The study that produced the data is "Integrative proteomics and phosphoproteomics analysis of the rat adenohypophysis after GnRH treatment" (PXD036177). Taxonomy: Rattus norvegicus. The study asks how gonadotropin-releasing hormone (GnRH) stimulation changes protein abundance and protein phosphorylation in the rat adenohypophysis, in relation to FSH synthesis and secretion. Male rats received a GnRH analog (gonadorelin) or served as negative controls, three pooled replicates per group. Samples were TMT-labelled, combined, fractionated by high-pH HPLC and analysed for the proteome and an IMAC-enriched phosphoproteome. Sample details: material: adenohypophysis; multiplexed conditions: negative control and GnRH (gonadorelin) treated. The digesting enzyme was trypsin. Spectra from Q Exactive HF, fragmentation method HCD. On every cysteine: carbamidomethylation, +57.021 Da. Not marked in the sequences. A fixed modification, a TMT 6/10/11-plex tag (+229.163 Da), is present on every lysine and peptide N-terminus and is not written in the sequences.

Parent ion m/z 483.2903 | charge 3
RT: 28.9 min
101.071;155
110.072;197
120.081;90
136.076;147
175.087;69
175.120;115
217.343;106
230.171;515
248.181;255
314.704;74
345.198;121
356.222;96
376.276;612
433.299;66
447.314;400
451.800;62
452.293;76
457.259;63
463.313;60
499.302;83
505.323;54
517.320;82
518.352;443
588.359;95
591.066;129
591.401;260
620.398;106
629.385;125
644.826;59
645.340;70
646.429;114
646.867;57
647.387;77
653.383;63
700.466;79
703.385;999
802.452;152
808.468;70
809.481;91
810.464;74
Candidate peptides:
#1 LSSADVQAAK (0.99)
PTMs: only the fixed ones
Molecular formula: C57[13C]8H112N14[15N]2O20
Calculated mass: 1446.8448 Da
Precursor error: +3.0 ppm
Share of listed intensity explained: 55%
Backbone bonds with an ion: 7 of 9
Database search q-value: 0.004
Observed mass: 1446.849 Da
Specificity: one end was not made by the enzyme
Order not shown by the fragments: L1-S3
Fragment assignments:
imm. Q 101.071
whole tag 230.171
y1 376.276
y2 447.314
b3 517.320
y3 518.352
b4 588.359
y4-NH3 629.385
b5 703.385
b6 802.452